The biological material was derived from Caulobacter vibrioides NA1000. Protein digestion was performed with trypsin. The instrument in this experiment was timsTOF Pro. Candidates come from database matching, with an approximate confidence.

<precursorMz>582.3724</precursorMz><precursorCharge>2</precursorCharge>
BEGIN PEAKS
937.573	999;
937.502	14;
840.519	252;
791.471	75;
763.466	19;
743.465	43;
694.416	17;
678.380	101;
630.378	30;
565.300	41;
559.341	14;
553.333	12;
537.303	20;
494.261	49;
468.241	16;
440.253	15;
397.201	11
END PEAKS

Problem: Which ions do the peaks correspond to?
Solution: 468.241 is int PIADA, 494.261 is int PPIAD, 559.341 is y5, 565.300 is int PPIADA, 630.378 is y6, 743.465 is y7, 763.466 is a8, 791.471 is b8, 840.519 is y8, 937.573 is y9

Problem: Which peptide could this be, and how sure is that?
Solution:
1) LLPPIADALIK [confident]

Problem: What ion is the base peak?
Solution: Peak m/z 937.573 -> y9: the last 9 residues (PPIADALIK), charge 1+.